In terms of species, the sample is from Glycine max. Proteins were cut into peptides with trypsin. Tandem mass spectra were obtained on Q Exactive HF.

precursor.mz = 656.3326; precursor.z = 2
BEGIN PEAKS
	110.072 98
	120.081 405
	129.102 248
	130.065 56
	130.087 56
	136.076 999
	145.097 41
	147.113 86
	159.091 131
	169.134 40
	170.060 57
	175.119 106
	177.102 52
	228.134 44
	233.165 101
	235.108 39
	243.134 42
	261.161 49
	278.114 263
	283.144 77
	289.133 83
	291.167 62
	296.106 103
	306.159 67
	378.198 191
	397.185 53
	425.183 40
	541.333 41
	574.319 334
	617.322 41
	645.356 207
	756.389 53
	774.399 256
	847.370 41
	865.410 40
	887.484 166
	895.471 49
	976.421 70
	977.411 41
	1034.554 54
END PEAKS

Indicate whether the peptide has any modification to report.
None.

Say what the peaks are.
147.113 y1 +K, 291.167 y3 +GS, 378.198 y4 +S, 574.319 y6 +PV, 645.356 y7 +A, 774.399 y8 +E, 887.484 y9 +L, 1034.554 y10 +F, 278.114 b3 +GGY, 425.183 b4 +F, 129.102 y1-H2O, 130.087 y1-NH3, 756.389 y8-H2O, 397.185 a4, 233.165 int(FL-CO), 243.134 int(LE), 261.161 int(FL), 120.081 immonium F, 136.076 immonium Y

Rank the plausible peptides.
* GGYFLEAPVSGSK (confident, 99%)

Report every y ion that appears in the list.
y1, y3, y4, y6, y7, y8, y9 and y10.

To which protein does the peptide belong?
Glyoxylate/succinic semialdehyde reductase 1 (LOC100817216, I1KHZ3), residues 111 to 123 (other genes whose proteins hold it: 1).

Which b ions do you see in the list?
b3 and b4.